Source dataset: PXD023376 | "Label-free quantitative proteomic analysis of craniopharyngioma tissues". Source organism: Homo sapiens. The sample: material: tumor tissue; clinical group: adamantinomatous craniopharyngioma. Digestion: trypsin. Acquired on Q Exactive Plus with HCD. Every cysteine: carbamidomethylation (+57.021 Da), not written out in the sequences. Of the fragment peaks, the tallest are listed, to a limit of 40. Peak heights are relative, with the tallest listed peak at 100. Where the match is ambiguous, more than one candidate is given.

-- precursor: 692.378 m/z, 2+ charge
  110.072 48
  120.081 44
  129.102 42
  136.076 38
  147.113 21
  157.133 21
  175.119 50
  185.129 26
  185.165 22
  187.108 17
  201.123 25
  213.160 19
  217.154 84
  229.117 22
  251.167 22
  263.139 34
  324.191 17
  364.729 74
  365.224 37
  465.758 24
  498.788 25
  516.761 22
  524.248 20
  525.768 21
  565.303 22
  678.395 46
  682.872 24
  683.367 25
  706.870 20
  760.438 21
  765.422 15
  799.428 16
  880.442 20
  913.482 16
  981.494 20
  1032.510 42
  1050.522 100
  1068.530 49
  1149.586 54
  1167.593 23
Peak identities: y2 +VV = 217.15; b2 +VL = 213.16; b5 +QSH = 565.30; b6 +I = 678.40; b7 +S = 765.42; b8 +D = 880.44; b9 +T = 981.49; b10 +S = 1068.53; b11 +V = 1167.59; b3-17 = 324.19; b10-18 = 1050.52; b10-18^2 = 525.77; b11-18 = 1149.59; a2 = 185.17; precursor-18^2 = 683.37; SV internal = 187.11; IS internal = 201.12; Imm-H = 110.07
First choice: VLQSHISDTSVVV (prob. 0.99)
Mods: none
Chemical formula: C60H102N16O21
Monoisotopic mass: 1382.7405 Da
Share of listed intensity explained: 49%
Bond coverage: 8 of 12
Neutral mass: 1382.741 Da
Residues whose order the peaks leave open: V1-L2, Q3-H5